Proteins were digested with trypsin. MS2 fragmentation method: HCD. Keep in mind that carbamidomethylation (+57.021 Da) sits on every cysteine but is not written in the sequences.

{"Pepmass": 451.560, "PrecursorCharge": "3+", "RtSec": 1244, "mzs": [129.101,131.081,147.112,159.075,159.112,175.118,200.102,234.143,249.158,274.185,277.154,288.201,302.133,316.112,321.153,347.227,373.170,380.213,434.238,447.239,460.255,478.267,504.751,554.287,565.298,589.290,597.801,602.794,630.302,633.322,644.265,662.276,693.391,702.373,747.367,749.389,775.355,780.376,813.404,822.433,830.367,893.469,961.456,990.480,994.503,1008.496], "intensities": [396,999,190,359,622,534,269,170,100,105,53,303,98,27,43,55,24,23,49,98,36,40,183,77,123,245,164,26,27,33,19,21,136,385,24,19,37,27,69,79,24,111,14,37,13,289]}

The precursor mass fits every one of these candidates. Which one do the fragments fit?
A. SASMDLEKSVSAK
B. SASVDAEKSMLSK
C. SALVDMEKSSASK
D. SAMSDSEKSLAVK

Chosen: B (SASVDAEKSMLSK). Matching b and y ions: 5 for A, 15 for B, 6 for C and 5 for D.

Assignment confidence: very high
Labelled peaks:
131.081 → a2
129.101 → y1-H2O
159.075 → b2
1008.496 → y9
589.290 → y11-NH3 2+
147.112 → y1
504.751 → y9 2+
234.143 → y2
597.801 → y11 2+
693.391 → y6
565.298 → y5
893.469 → y8
302.133 → SVD internal
447.239 → y8 2+
822.433 → y7
554.287 → y10 2+
347.227 → y3
478.267 → y4
990.480 → y9-H2O
460.255 → y4-H2O
633.322 → y12 2+
316.112 → DAE internal
373.170 → ASVD internal